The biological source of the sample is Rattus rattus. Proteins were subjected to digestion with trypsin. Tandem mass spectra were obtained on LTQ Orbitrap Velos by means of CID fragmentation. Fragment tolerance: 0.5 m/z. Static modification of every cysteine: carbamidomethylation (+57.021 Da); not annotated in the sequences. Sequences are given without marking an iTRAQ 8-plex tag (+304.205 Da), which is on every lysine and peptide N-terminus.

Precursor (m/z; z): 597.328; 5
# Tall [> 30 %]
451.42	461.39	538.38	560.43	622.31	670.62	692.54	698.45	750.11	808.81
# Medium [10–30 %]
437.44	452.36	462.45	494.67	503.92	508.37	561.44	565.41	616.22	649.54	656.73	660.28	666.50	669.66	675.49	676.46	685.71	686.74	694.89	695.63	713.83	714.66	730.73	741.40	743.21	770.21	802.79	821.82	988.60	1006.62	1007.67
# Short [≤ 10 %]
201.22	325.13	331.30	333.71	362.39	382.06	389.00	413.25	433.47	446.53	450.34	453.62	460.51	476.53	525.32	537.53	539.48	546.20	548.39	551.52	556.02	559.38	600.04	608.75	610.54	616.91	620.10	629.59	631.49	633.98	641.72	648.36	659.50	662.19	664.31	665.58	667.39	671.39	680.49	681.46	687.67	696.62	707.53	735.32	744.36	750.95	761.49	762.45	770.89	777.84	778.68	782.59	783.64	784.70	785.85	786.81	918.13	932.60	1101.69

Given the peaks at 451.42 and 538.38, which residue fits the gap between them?
Peak-to-peak difference 86.96; matches serine (S), residue mass 87.03.

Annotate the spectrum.
y1 +K	451.42
y2 +S	538.38
y3 +Q	666.50
y8 2+	670.62
y13 2+	932.60
y13 3+	622.31
y15 3+ +DL	698.45
y16 3+ +E	741.40
y18 3+ +DS	808.81
b1 +G	362.39
b2 +V	461.39
b3 +V	560.43
b4 +D	675.49
b5 +S	762.45
b7 +ED	1006.62
b10 2+ +LPL	665.58
b7-H2O	988.60
b8-H2O	1101.69
y1 isotope	452.36
b2 isotope	462.45
y2 isotope	539.48
b3 isotope	561.44
y3 isotope	667.39
b7 isotope	1007.67

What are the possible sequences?
GVVDSEDLPLNISREM[+15.9949]LQQSK
How sure: near certain, 99%
Competing matches: none found

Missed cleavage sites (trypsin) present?
1, on the C-terminal side of R14.

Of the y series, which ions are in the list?
y1, y2, y3, y8, y13, y15, y16 and y18.

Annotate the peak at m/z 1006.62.
m/z 1006.62, ion b7, the first 7 residues (GVVDSED), charge 1+.

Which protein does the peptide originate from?
Heat shock protein HSP 90-alpha (Hsp90aa1, P82995, Rattus norvegicus), residues 388 to 408 (shared; other genes: 2).